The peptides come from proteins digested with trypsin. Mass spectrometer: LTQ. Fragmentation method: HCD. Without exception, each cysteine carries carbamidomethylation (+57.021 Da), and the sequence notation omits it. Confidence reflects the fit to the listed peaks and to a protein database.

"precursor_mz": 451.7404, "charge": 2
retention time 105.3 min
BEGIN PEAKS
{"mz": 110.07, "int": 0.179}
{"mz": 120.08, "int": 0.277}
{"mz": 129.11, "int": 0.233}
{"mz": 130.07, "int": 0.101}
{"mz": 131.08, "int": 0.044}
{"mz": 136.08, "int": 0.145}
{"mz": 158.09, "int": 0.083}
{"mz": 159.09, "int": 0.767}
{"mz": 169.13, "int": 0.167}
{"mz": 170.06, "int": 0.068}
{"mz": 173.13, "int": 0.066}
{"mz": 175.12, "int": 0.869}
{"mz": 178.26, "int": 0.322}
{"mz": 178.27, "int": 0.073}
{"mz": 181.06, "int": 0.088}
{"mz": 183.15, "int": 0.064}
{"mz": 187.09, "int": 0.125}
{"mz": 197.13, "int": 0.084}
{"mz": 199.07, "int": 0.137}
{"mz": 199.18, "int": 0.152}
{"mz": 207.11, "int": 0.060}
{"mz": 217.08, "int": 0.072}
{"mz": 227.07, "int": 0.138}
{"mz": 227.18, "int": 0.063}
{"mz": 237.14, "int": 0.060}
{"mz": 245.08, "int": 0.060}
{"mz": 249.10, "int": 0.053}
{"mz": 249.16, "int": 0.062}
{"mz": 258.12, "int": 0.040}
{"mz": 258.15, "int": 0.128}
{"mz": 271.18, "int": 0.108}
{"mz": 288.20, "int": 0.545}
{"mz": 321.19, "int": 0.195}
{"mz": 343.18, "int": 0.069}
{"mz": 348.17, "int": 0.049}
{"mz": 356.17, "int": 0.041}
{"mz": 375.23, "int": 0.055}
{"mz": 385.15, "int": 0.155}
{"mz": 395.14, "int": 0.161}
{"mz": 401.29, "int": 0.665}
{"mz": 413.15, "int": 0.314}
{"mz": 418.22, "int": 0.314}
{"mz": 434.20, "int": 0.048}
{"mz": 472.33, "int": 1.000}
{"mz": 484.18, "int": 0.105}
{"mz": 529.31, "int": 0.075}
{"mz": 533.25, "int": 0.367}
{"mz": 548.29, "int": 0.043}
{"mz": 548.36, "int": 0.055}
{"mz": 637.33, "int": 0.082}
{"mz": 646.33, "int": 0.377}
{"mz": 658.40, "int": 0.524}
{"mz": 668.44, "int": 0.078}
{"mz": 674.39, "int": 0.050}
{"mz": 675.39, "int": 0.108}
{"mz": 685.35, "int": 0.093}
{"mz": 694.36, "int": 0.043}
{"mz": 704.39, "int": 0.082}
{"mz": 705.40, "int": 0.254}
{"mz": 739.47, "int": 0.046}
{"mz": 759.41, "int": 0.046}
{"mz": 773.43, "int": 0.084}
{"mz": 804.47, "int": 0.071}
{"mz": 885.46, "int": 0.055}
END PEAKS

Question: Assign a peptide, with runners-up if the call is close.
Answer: EDWAIIR, probability 99%

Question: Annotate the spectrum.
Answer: y1-NH3 = 158.09 | Imm-W = 159.09 | y1 = 175.12 | II-CO internal = 199.18 | a2 = 217.08 | b2-H2O = 227.07 | II internal = 227.18 | b2 = 245.08 | WA internal = 258.12 | y2-NH3 = 271.18 | y2 = 288.20 | y5-NH3 2+ = 321.19 | y3 = 401.29 | b3-H2O = 413.15 | y4 = 472.33 | b4-H2O = 484.18 | y5 = 658.40 | y6 = 773.43

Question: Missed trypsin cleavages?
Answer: None were missed.